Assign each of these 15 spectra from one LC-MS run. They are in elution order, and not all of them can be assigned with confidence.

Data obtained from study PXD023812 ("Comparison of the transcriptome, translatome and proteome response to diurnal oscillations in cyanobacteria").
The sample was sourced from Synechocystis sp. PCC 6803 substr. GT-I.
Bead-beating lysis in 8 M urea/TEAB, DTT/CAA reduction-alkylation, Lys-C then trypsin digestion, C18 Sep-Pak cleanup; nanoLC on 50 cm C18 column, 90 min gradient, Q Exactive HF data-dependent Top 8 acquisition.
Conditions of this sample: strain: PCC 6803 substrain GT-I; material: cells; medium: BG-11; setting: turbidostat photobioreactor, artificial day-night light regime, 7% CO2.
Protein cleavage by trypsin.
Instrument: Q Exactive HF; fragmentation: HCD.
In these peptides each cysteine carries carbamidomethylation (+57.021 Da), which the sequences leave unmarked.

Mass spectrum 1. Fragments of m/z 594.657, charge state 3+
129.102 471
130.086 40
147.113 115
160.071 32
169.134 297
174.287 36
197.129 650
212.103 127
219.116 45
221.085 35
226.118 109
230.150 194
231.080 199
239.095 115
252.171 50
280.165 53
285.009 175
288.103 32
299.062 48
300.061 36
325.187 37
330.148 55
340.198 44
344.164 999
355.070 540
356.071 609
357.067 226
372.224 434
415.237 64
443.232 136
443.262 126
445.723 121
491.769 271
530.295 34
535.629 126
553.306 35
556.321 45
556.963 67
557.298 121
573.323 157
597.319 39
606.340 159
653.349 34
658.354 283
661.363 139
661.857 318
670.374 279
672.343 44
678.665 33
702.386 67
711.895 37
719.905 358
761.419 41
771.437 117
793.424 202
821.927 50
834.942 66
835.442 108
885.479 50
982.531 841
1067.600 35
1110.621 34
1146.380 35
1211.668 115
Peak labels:
y1 +K	147.113
y3 +PQ	372.224
y4 +A	443.262
y6 +SQ	658.354
y7 +L	771.437
y8 +N	885.479
y9 +P	982.531
y9(2+)	491.769
y10 +K	1110.621
y11(2+) +T	606.340
y12(2+) +Q	670.374
y13(2+) +V	719.905
y14(2+) +M(ox)	793.424
y15(2+) +G	821.927
b2 +(+26)-LG	197.129
b3 +M(ox)	344.164
b4 +V	443.232
b6 +QT	672.343
y1-18	129.102
y1-17	130.086
y12-17(2+)	661.857
y14-64(2+)	761.419
b3-64	280.165
b11-18(2+)	597.319
a2	169.134
a4	415.237
parent-64(3+)	573.323
internal-PN	212.103
internal-PQ	226.118
internal-TK	230.150
internal-PNL	325.187
internal-KPN	340.198
Top candidate: (+26)-LGM(ox)VQTKPNLSQAPQK
Match confidence: 0.85
Competing matches: none
Theoretical neutral mass: 1780.9506 Da
Matched intensity: 67%
Organism: Synechocystis sp.
Residues whose order the peaks leave open: S11-Q12, P14-Q15

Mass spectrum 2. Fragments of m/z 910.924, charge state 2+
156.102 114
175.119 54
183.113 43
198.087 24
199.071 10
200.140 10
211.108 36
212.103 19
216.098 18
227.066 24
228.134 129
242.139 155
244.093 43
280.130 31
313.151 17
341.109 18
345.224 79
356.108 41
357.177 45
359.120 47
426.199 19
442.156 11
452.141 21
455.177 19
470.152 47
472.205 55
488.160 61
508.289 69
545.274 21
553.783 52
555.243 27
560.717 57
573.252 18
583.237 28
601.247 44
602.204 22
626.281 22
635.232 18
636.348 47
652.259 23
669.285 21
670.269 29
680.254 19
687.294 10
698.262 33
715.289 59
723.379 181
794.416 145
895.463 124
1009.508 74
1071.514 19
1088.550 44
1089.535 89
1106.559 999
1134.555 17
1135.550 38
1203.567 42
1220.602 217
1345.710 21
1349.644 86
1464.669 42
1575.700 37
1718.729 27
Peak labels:
y1 +R	175.119
y3 +GI	345.224
y4 +Y	508.289
y5 +Q	636.348
y6 +S	723.379
y7 +A	794.416
y8 +T	895.463
y9 +N	1009.508
y10 +P	1106.559
y10(2+)	553.783
y11 +N	1220.602
y12 +E	1349.644
y13 +D	1464.669
b2 +LN	228.134
b3 +T(fo)	357.177
b4 +D	472.205
b5 +E	601.247
b6 +N	715.289
y10-18	1088.550
y10-17	1089.535
y10-17(2+)	545.274
y11-17	1203.567
y14-18	1575.700
b2-17	211.108
b4-17	455.177
b5-18	583.237
b6-17	698.262
a2	200.140
a5	573.252
a6	687.294
internal-NT-18	198.087
internal-NP	212.103
internal-NT	216.098
internal-NT(fo)	244.093
internal-PNT	313.151
internal-NT(fo)D-18	341.109
internal-NT(fo)D	359.120
internal-NT(fo)DE	488.160
Top candidate: LNT(fo)DENPNTASQYGIR
Match confidence: 0.90
Competing matches: none
Molecular formula: C75H117N23O30
Theoretical neutral mass: 1819.8337 Da
Matched intensity: 78%
Organism: Synechocystis sp.
Residues whose order the peaks leave open: L1-N2, G14-I15

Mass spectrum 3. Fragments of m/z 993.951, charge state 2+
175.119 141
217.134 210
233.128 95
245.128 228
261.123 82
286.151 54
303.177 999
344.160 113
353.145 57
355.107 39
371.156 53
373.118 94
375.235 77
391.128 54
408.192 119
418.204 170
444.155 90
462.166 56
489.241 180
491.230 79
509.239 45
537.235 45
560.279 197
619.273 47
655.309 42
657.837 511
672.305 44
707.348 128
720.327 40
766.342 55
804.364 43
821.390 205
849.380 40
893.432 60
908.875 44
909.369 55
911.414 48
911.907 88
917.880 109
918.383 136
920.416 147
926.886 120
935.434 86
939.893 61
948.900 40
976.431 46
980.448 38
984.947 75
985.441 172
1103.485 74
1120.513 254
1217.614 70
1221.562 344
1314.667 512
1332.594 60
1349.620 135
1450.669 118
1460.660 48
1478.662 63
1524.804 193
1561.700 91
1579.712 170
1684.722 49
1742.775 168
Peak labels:
y1 +R	175.119
y2 +Q	303.177
y3 +D	418.204
y4 +A	489.241
y5 +A	560.279
y6 +F	707.348
y7 +N	821.390
y8 +N	935.434
y10 +QG	1120.513
y11 +T	1221.562
y12 +Q	1349.620
y13 +T(fo)	1478.662
y14 +T	1579.712
y15 +Y	1742.775
y16(2+) +P	920.416
b2 +FP	245.128
b3 +Y	408.192
b4 +T	509.239
b6 +T(fo)Q	766.342
b15	1684.722
y2-17	286.151
y7-17	804.364
y10-17	1103.485
y12-17	1332.594
y13-18	1460.660
y14-18	1561.700
y16-18(2+)	911.414
y16-17(2+)	911.907
b4-18	491.230
b7-18	849.380
a2	217.134
parent-18(2+)	984.947
parent-17(2+)	985.441
internal-PY-28	233.128
internal-PY	261.123
internal-PYTT(fo)Q	619.273
Top candidate: FPYTT(fo)QTQGNNFAADQR
Match confidence: 0.85
Competing matches: none
Molecular formula: C86H123N25O30
Theoretical neutral mass: 1985.8868 Da
Matched intensity: 64%
Organism: Synechocystis sp.
Residues whose order the peaks leave open: Q8-G9

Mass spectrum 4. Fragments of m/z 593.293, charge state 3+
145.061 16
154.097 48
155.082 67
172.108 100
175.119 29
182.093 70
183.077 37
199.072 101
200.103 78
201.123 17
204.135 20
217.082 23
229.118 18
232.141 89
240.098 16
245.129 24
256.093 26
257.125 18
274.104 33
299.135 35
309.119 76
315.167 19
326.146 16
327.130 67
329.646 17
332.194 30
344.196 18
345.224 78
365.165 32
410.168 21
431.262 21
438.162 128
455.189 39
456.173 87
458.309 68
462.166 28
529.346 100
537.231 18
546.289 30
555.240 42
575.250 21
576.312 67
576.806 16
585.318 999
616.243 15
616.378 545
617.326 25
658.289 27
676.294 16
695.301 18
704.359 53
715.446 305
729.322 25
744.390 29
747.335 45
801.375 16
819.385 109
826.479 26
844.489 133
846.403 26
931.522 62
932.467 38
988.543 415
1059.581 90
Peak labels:
y2 +GK	204.135
y3 +Q	332.194
y4 +V	431.262
y5 +D	546.289
y6 +A	617.326
y7 +S	704.359
y8 +N(deam)	819.385
y9 +I	932.467
b4	462.166
b5 +I	575.250
b6 +T	676.294
b7 +A	747.335
b8 +V	846.403
y3-17	315.167
y8-18	801.375
b3-64	327.130
b6-18	658.289
b7-18	729.322
Top candidate: M(ox)QDAITAVIN(deam)SADVQGK
Match confidence: 0.90
Competing matches: none
Molecular formula: C73H124N20O29S
Theoretical neutral mass: 1776.8564 Da
Matched intensity: 12%
Organism: Synechocystis sp.
Residues whose order the peaks leave open: M1-A4, G16-K17

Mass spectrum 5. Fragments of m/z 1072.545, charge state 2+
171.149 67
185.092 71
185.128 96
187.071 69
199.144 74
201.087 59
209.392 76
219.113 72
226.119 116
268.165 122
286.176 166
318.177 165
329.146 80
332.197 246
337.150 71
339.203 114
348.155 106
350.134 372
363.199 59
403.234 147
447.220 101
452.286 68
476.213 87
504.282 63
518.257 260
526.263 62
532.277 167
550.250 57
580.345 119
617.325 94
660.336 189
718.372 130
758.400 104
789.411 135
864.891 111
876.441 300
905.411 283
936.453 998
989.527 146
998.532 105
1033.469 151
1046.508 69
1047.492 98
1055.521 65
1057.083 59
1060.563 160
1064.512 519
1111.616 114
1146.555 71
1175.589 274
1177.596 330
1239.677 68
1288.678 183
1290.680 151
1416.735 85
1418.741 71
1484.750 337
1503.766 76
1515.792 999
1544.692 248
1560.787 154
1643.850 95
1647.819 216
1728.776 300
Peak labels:
y3 +TSR	363.199
y4 +Y	526.263
y9	905.411
y10 +Q	1033.469
y11 +I	1146.555
y14 +PQL	1484.750
b2 +AL	185.128
b3 +F	332.197
b4 +A	403.234
b5 +E	532.277
b6 +Q	660.336
b9 +PQL	998.532
b10 +I	1111.616
b11 +Q	1239.677
a5	504.282
Top candidate: ALFAEQPQLIQPGGN(-nh3)AYTSR
Match confidence: 0.70
Competing matches: none

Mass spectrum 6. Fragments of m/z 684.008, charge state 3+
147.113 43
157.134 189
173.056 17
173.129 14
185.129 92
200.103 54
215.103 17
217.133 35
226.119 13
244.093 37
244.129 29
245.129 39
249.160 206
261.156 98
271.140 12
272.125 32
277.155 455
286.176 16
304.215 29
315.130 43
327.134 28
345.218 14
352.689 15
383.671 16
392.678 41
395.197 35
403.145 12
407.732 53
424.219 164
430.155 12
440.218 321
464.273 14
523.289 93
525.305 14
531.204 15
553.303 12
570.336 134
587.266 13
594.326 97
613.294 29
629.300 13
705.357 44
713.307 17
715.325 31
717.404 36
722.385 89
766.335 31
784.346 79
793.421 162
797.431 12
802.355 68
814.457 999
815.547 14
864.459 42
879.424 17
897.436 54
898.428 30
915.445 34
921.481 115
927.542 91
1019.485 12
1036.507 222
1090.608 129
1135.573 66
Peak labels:
y1 +K	147.113
y2 +N	261.156
y3 +Y	424.219
y4 +V	523.289
y5 +A	594.326
y6 +Q	722.385
y7 +A	793.421
y8 +A	864.459
y9 +G	921.481
y10 +N(deam)	1036.507
y11 +V	1135.573
b2 +AL	185.129
b3 +T	286.176
b6 +DN(deam)A	587.266
b7 +Q	715.325
b8 +S	802.355
b9 +L	915.445
y2-17	244.129
y6-17	705.357
y10-17	1019.485
b8-18	784.346
b9-18	897.436
a2	157.134
internal-GAA	200.103
internal-N(deam)GA	244.093
internal-AAQ	271.140
internal-VN(deam)G	272.125
internal-N(deam)AQ	315.130
internal-TDN(deam)A	403.145
internal-DN(deam)AQ	430.155
Top candidate: ALTDN(deam)AQSLVN(deam)GAAQAVYNK
Match confidence: 0.95
Competing matches: none
Molecular formula: C87H140N24O33
Theoretical neutral mass: 2049.0015 Da
Matched intensity: 41%
Organism: Synechocystis sp.
Residues whose order the peaks leave open: A1-L2, D4-A6

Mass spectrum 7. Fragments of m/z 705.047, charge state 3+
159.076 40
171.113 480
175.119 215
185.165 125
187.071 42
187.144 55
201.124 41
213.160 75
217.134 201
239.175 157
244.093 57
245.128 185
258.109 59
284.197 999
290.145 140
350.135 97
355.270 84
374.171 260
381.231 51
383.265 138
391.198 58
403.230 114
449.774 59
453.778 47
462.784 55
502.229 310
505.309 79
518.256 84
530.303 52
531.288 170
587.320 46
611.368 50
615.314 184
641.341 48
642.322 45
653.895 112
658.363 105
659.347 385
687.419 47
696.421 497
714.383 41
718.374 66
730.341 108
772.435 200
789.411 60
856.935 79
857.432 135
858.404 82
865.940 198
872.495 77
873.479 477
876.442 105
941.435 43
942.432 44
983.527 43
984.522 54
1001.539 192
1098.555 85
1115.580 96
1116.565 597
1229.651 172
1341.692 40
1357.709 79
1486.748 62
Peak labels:
y1 +R	175.119
y2 +N(deam)	290.145
y3 +I	403.230
y4 +Q	531.288
y5 +Q	659.347
y6 +L	772.435
y7 +T	873.479
y8 +Q	1001.539
y9 +N(deam)	1116.565
y10 +L	1229.651
y11 +Q	1357.709
y12 +E	1486.748
y14(2+) +PF	865.940
b2 +AV	171.113
b3 +I	284.197
b4 +V	383.265
y5-17	642.322
y8-18	983.527
y9-18	1098.555
y14-18(2+)	856.935
y14-17(2+)	857.432
a4	355.270
internal-VI-28	185.165
internal-VI	213.160
internal-PF-28	217.134
internal-N(deam)Q	244.093
internal-PF	245.128
internal-EQ	258.109
internal-PFE	374.171
internal-PFEQ	502.229
internal-PFEQL	615.314
internal-PFEQLN(deam)	730.341
Top candidate: AVIVPFEQLN(deam)QTLQQIN(deam)R
Match confidence: 0.98
Competing matches: none
Molecular formula: C94H153N25O30
Theoretical neutral mass: 2112.1215 Da
Matched intensity: 72%
Organism: Synechocystis sp.
Residues whose order the peaks leave open: A1-V2, P5-F6

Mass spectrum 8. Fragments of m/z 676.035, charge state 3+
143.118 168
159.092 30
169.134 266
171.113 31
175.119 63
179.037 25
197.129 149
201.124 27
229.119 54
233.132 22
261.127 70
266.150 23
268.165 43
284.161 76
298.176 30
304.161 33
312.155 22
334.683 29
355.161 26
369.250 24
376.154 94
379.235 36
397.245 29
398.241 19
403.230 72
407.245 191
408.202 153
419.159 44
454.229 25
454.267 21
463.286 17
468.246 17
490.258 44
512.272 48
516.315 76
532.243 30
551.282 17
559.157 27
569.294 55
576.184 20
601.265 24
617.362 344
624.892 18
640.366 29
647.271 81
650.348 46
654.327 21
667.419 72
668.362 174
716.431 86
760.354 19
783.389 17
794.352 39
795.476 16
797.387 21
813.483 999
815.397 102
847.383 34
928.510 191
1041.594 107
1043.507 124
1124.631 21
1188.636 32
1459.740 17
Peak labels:
y1 +R	175.119
y2 +E	304.161
y3 +V	403.230
y4 +L	516.315
y5 +T	617.362
y6 +V	716.431
y7 +P	813.483
y7(2+)	407.245
y8 +D	928.510
y9 +L	1041.594
y10 +M(ox)	1188.636
y13 +N(deam)GV	1459.740
b2 +GI	171.113
b3 +P	268.165
b5 +VS	454.267
y7-18	795.476
y7-18(2+)	398.241
y10-64	1124.631
a2	143.118
internal-PV-28	169.134
internal-PV	197.129
internal-SL	201.124
internal-LN(deam)	229.119
internal-M(ox)L-28	233.132
internal-M(ox)L	261.127
internal-PVS-18	266.150
internal-PVS	284.161
internal-PVT	298.176
internal-DPV	312.155
internal-M(ox)LD	376.154
internal-IPVS	397.245
internal-N(deam)GVM(ox)	419.159
internal-PVSLN(deam)	512.272
internal-PVSLN(deam)G	569.294
Top candidate: GIPVSLN(deam)GVM(ox)LDPVTLVER
Match confidence: 0.95
Competing matches: none
Molecular formula: C89H152N22O29S
Theoretical neutral mass: 2025.0816 Da
Matched intensity: 73%
Organism: Synechocystis sp.
Residues whose order the peaks leave open: G1-I2, V4-S5, N7-V9

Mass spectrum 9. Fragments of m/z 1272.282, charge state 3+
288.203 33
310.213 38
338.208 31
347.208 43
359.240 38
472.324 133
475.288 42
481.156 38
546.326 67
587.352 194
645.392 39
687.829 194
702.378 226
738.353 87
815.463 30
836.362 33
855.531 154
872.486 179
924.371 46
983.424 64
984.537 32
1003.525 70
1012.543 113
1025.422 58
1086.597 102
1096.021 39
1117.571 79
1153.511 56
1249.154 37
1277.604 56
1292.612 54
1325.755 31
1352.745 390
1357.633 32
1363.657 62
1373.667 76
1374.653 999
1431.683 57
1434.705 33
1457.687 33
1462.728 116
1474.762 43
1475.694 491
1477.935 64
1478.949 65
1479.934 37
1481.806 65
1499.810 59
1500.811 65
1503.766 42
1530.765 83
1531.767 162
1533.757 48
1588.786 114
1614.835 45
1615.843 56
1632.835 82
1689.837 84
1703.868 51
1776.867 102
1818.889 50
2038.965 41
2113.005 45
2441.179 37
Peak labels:
y2 +LR	288.203
y3 +A	359.240
y4 +L	472.324
y5 +D	587.352
y6 +N(deam)	702.378
y7 +I	815.463
y8 +G	872.486
y9 +M	1003.525
y10 +N	1117.571
y11 +C	1277.604
y12 +P	1374.653
y12(2+)	687.829
y13 +T	1475.694
y13(2+)	738.353
y14 +I	1588.786
y15 +T	1689.837
y16 +S	1776.867
b9	924.371
b10 +T	1025.422
b11 +K	1153.511
b13 +PI	1363.657
b14 +V	1462.728
b16 +GI	1632.835
b17 +A	1703.868
b18 +N(deam)	1818.889
b20 +GY	2038.965
b24	2441.179
y12-17	1357.633
y13-18	1457.687
b16-18	1614.835
internal-PIV	310.213
b16-18 13C	1615.843
Top candidate: AVGFGDDDFTKPIVGIAN(deam)GYSTITPCNMGIN(deam)DLALR
Match confidence: 0.98
Competing matches: none
Molecular formula: C167H260N42O56S2
Theoretical neutral mass: 3813.8230 Da
Matched intensity: 63%
Organism: Synechocystis sp.
Residues whose order the peaks leave open: A1-F9, P12-I13, G15-I16, G19-Y20, L35-R36

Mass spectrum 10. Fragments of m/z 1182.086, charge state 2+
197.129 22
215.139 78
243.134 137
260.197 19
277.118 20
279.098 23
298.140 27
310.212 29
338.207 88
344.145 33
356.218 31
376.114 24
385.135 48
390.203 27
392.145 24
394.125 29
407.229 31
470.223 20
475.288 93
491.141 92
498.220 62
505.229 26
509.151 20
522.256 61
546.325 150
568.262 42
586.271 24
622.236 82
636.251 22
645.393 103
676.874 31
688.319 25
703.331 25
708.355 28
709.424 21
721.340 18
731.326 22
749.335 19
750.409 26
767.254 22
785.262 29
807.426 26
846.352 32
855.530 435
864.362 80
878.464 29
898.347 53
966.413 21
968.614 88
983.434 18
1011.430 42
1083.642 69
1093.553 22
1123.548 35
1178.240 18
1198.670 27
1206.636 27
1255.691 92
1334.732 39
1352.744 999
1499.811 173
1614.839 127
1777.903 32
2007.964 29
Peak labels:
y2 +LK	260.197
y5 +GSA	475.288
y6 +A	546.325
y7 +V	645.393
y9 +PI	855.530
y10 +I	968.614
y11 +D	1083.642
y12 +D	1198.670
y13 +G	1255.691
y14 +P	1352.744
y14(2+)	676.874
y15 +F	1499.811
y15(2+)	750.409
y16 +D	1614.839
y17 +Y	1777.903
y19 +S(fo)D	2007.964
b2 +EL	243.134
b3 +L	356.218
b5 +S(fo)D	586.271
b6 +Y	749.335
b7 +D	864.362
b8 +F	1011.430
y14-18	1334.732
b3-18	338.207
b5-18	568.262
b6-18	731.326
b7-18	846.352
a2	215.139
a6	721.340
a8	983.434
internal-DY	279.098
internal-PIV	310.212
internal-LS(fo)D	344.145
internal-S(fo)DY-18	376.114
internal-PGDD	385.135
internal-S(fo)DY	394.125
internal-PGDDI	498.220
internal-S(fo)DYD	509.151
Top candidate: ELLS(fo)DYDFPGDDIPIVAGSALK
Match confidence: 0.90
Competing matches: none
Molecular formula: C107H163N23O37
Theoretical neutral mass: 2362.1580 Da
Matched intensity: 80%
Organism: Synechocystis sp.
Residues whose order the peaks leave open: E1-L2, S4-D5, P14-I15, G18-A20, L21-K22

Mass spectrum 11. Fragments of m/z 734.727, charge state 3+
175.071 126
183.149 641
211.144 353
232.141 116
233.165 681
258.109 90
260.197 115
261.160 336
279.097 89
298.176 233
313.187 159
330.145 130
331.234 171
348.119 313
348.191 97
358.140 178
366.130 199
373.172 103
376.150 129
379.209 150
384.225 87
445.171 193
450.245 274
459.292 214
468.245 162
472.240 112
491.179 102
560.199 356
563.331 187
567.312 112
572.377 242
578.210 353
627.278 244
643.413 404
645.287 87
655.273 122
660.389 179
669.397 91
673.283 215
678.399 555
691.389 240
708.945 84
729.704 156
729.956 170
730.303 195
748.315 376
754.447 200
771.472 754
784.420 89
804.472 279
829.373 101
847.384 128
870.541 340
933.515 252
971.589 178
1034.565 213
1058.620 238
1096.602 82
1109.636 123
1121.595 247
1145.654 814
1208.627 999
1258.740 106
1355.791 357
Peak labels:
y2 +IK	260.197
y3 +A	331.234
y4 +Q	459.292
y5 +I	572.377
y6 +A	643.413
y7 +Q	771.472
y8 +V	870.541
y9 +T	971.589
y10 +S	1058.620
y11 +S	1145.654
y12 +I	1258.740
y13 +P	1355.791
y13(2+)	678.399
b4	491.179
b5 +S	578.210
b7 +LG	748.315
b8 +V	847.384
y7-17	754.447
y13-18(2+)	669.397
y16-17(2+)	804.472
b3-18	376.150
b5-18	560.199
b6-18	673.283
b7-18	730.303
b8-18	829.373
internal-SS	175.071
internal-PI-28	183.149
internal-PI	211.144
internal-PIS	298.176
internal-QAI	313.187
internal-YN(-nh3)S	348.119
internal-AIQA	384.225
Top candidate: ETYN(-nh3)SLGVPISSTVQAIQAIK
Match confidence: 0.75
Competing matches: none

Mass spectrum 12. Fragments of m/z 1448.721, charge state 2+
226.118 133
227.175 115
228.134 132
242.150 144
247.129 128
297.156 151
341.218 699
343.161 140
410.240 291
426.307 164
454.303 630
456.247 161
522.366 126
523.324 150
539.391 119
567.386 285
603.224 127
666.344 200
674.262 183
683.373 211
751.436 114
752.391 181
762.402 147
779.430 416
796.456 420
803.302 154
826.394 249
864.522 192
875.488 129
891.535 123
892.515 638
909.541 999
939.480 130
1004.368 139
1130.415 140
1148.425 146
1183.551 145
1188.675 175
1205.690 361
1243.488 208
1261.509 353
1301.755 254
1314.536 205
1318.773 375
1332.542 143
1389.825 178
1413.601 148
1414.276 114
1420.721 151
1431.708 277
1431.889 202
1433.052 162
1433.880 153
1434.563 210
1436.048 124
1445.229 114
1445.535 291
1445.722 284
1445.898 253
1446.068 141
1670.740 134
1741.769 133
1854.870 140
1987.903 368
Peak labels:
y2 +LD	247.129
y19	1987.903
b2 +IL	227.175
b3 +N	341.218
b4 +L	454.303
b5 +L	567.386
b7 +NN(deam)	796.456
b8 +L	909.541
b11 +PQA	1205.690
b12 +I	1318.773
b7-17	779.430
b8-18	891.535
b8-17	892.515
b12-17	1301.755
a4	426.307
a5	539.391
internal-PQ	226.118
internal-LN	228.134
internal-GLA	242.150
internal-PQA	297.156
internal-LNN(deam)	343.161
internal-LPQA	410.240
internal-LLNN(deam)	456.247
Top candidate: ILNLLNN(deam)LPQAIATEDLEDDDSGLALD
Match confidence: 0.50
Competing matches: ILNLLN(deam)NLPQAIATEDLEDDDSGLALD 0.35
Organism: Synechocystis sp.

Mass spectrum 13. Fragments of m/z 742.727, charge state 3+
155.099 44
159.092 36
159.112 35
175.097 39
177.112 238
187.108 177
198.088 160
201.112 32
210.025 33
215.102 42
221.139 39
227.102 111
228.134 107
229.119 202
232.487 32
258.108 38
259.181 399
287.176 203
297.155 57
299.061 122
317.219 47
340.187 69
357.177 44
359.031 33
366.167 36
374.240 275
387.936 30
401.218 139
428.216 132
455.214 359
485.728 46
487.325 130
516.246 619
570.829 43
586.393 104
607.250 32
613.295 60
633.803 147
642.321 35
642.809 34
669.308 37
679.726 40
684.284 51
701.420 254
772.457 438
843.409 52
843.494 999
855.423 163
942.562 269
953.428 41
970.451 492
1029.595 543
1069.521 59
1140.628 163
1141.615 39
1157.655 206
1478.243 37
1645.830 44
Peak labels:
y3 +GLK	317.219
y3(2+)	159.112
y4 +G	374.240
y5 +I	487.325
y6 +V	586.393
y7 +D	701.420
y8 +A	772.457
y9 +A	843.494
y10 +V	942.562
y11 +S	1029.595
y12 +Q	1157.655
b2 +(+26)-LF	287.176
b3 +N	401.218
b4 +D	516.246
b5 +P	613.295
b7 +EI	855.423
b8 +D	970.451
b9 +V	1069.521
y12-17	1140.628
b8-17	953.428
a2	259.181
internal-SV	187.108
internal-DV	215.102
internal-PE	227.102
internal-VQ	228.134
internal-ID	229.119
internal-AAD	258.108
internal-PEI	340.187
internal-VAAD	357.177
internal-DPEI	455.214
Top candidate: (+26)-LFNDPEIDVQSVAADVIGGLK
Match confidence: 0.85
Competing matches: none
Theoretical neutral mass: 2225.1580 Da
Matched intensity: 80%
Organism: Synechocystis sp.
Residues whose order the peaks leave open: L1-F2, E6-I7, G19-K21

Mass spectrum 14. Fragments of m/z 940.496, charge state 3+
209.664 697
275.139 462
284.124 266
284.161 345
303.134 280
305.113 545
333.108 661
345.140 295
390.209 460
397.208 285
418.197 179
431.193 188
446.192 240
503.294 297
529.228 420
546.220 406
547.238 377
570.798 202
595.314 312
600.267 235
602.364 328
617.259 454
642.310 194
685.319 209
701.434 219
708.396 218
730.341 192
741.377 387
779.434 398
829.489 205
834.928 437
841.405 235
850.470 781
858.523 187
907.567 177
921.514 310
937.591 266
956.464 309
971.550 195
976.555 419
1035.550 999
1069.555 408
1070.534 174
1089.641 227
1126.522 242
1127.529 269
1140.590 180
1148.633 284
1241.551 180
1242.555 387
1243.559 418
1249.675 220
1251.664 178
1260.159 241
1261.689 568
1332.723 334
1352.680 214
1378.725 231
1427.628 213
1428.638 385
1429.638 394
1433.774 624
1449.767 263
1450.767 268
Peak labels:
y5	595.314
y6 +I	708.396
y7 +A	779.434
y8 +A	850.470
y9 +A	921.514
y10 +N	1035.550
y11 +L	1148.633
y12 +T	1249.675
y13 +E	1378.725
y14 +A	1449.767
y10-64	971.550
b3-18	284.161
internal-PN(deam)A	284.124
internal-IPN(deam)A	397.208
y14 13C	1450.767
Top candidate: TSIPN(deam)AISSAVSQIAETLNAAAIM(ox)SLTK
Match confidence: 0.65
Competing matches: TSIPNAISSAVSQ(deam)IAETLNAAAIM(ox)SLTK 0.10

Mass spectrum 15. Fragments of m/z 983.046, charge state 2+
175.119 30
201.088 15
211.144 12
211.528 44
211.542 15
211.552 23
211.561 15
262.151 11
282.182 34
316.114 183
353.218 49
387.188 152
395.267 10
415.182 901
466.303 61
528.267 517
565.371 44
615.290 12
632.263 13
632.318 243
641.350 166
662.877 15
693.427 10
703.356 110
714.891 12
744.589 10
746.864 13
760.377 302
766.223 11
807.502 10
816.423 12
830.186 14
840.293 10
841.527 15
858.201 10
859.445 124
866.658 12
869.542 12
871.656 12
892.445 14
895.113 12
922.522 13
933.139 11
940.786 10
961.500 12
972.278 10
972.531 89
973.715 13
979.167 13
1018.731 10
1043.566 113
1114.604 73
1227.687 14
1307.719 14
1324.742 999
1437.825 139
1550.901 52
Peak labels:
y1 +R	175.119
y2 +S	262.151
y5 +PLC	632.318
y6 +A	703.356
y7 +G	760.377
y8 +V	859.445
y9 +L	972.531
y10 +A	1043.566
y11 +A	1114.604
y12 +L	1227.687
y13 +P	1324.742
y13(2+)	662.877
y14 +I	1437.825
y15 +I	1550.901
b2 +(fo)-TA	201.088
b3 +D	316.114
b4 +V	415.182
b5 +I	528.267
b6 +I	641.350
b9 +PLA	922.522
y5-17	615.290
y13-17	1307.719
a4	387.188
internal-IP	211.144
internal-PLA	282.182
internal-PLAA	353.218
internal-IPLA	395.267
internal-PLAAL	466.303
internal-PLAALV	565.371
Top candidate: (fo)-TADVIIPLAALVGAPLCSR
Match confidence: 0.85
Competing matches: T(fo)ADVIIPLAALVGAPLCSR 0.05
Molecular formula: C87H149N23O26S
Theoretical neutral mass: 1964.0765 Da
Matched intensity: 92%
Organism: Synechocystis sp.
Residues whose order the peaks leave open: T1-A2, P15-C17